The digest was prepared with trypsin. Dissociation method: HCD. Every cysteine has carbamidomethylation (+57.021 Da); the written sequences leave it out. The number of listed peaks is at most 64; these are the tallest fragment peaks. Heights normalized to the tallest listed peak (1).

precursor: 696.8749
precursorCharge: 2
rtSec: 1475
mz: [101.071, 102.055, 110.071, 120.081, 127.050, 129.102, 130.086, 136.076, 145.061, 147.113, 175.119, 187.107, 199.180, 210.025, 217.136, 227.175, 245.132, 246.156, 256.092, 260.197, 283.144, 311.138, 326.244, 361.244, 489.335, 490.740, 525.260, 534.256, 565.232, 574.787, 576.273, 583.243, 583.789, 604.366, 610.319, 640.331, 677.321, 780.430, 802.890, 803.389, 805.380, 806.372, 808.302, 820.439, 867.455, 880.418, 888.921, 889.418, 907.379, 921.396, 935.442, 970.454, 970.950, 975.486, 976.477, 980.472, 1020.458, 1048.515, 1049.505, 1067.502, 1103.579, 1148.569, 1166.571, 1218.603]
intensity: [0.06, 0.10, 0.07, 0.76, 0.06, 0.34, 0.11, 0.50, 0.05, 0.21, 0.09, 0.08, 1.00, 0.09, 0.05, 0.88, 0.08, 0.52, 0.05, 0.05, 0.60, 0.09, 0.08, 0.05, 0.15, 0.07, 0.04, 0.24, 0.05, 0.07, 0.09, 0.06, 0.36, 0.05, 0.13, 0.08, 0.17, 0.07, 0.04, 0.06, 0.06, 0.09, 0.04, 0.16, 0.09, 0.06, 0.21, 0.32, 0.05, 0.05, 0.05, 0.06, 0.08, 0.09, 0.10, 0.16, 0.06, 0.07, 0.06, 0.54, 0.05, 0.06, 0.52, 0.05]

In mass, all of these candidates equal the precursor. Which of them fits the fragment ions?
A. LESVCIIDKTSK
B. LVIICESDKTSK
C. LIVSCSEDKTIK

Result: C, LIVSCSEDKTIK. b and y ion matches: 2 for A, 5 for B and 15 for C.

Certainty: almost certain
Peak identities: 199.180 a2, 227.175 b2, 1067.502 y9, 1166.571 y10, 583.789 y10(2+), 129.102 y1-18, 534.256 y9(2+), 147.113 y1, 980.472 y8, 820.439 y7, 489.335 y4, 130.086 y1-17, 102.055 E immonium, 640.331 y11(2+), 187.107 VS internal, 326.244 b3, 490.740 y8(2+), 574.787 y10-18(2+), 1148.569 y10-18, 260.197 y2, 361.244 y3, 604.366 y5